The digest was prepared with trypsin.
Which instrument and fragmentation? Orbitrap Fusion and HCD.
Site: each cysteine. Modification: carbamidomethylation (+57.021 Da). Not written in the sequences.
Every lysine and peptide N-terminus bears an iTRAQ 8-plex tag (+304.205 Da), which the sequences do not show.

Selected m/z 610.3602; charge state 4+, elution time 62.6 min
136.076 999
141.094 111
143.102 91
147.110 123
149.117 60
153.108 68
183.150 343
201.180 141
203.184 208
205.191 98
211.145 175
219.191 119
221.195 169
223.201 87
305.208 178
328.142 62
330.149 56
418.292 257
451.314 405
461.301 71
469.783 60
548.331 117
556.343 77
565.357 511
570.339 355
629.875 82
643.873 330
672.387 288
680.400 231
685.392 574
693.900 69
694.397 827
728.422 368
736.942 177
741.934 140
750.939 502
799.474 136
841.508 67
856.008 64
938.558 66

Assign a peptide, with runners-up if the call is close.
LLERPPEFTLPLYNK
Assignment confidence: 99%

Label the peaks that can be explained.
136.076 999 imm Y
141.094 111 ?
143.102 91 ?
147.110 123 ?
149.117 60 ?
153.108 68 ?
183.150 343 int. LP-CO
201.180 141 ?
203.184 208 ?
205.191 98 ?
211.145 175 int. LP
219.191 119 ?
221.195 169 ?
223.201 87 ?
305.208 178 ?
328.142 62 ?
330.149 56 ?
418.292 257 b1
451.314 405 y1
461.301 71 ?
469.783 60 y5++
548.331 117 y2-NH3
556.343 77 ?
565.357 511 y2
570.339 355 b7++
629.875 82 ?
643.873 330 b8++
672.387 288 ?
680.400 231 ?
685.392 574 b9-H2O++
693.900 69 ?
694.397 827 b9++
728.422 368 y3
736.942 177 ?
741.934 140 b10-H2O++
750.939 502 b10++
799.474 136 ?
841.508 67 y4
856.008 64 b12++
938.558 66 y5

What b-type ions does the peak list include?
b1, b7, b8, b9, b10 and b12.

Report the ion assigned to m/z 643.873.
mz=643.873; ion=b8++; description=the first 8 residues (LLERPPEF), charge 2+

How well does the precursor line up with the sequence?
The theoretical value, m/z 610.3621, yields a relative error of -3.2 ppm.

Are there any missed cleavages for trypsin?
None.